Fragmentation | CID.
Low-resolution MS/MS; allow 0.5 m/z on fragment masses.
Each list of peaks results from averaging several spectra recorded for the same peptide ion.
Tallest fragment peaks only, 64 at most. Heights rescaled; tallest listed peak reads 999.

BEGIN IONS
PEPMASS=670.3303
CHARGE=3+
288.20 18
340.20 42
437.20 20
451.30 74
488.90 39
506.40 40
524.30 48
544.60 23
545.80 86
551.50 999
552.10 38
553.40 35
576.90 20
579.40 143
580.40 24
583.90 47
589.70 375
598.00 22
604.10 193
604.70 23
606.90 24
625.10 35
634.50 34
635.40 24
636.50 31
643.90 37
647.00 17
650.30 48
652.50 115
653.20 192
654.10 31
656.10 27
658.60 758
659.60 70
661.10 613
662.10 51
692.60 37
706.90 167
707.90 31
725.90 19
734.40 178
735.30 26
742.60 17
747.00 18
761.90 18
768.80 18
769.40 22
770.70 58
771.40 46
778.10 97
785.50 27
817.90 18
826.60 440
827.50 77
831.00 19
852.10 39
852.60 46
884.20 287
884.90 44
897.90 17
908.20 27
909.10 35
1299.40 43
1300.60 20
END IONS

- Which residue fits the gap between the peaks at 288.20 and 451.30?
  That is a gap of 163.10, so it matches tyrosine (Y) (residue mass 163.06).

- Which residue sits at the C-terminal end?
  R, that is, arginine.

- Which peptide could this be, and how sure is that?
  EIDPSFNTEHFLQYLR
Confidence in the match: 99%

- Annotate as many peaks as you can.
  288.20 [y2], 451.30 [y3], 579.40 [y4], 692.60 [y5], 488.90 [y7 2+], 553.40 [y8 2+], 604.10 [y9 2+], 661.10 [y10 2+], 734.40 [y11 2+], 778.10 [y12 2+], 826.60 [y13 2+], 551.50 [y13 3+], 884.20 [y14 2+], 589.70 [y14 3+], 340.20 [b3-H2O], 437.20 [b4-H2O], 524.30 [b5-H2O], 706.90 [b12-H2O 2+], 580.40 [y4 isotope]

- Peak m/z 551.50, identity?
  At m/z 551.50: y13 3+, corresponding to the last 13 residues (PSFNTEHFLQYLR), charge 3+.

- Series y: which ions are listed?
  y2, y3, y4, y5, y7, y8, y9, y10, y11, y12, y13 and y14.

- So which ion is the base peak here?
  At m/z 551.50: y13 3+, corresponding to the last 13 residues (PSFNTEHFLQYLR), charge 3+.